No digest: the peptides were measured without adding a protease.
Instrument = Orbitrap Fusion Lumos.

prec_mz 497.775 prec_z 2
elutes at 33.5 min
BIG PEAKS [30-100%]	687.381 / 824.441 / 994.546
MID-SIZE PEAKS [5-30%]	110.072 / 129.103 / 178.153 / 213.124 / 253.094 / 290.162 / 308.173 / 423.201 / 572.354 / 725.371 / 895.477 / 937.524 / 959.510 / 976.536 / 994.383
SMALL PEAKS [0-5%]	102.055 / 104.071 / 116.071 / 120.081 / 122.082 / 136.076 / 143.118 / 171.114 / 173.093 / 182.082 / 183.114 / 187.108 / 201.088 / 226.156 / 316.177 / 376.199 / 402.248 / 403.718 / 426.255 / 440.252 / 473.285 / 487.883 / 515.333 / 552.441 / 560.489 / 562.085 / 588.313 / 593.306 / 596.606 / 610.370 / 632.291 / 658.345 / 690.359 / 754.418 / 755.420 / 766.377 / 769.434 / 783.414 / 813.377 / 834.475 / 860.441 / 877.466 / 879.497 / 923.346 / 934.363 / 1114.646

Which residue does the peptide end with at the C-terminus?
Valine, written V.

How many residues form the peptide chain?
9 residues in total.

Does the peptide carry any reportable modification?
No reportable modification.

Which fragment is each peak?
y3 +QRV	402.248
y4 +I	515.333
y5 +G	572.354
y6 +D	687.381
y7 +H	824.441
y8 +L	937.524
b2 +GL	171.114
b3 +H	308.173
b4 +D	423.201
b6 +GI	593.306
b8 +QR	877.466
y7-18^2+	403.718
b3-18	290.162
b8-17	860.441
a2	143.118
precursor	994.546
internal HD	253.094
imm. H	110.072

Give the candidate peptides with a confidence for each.
GLHDGIQRV
Match confidence: 0.99

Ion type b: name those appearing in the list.
b2, b3, b4, b6 and b8.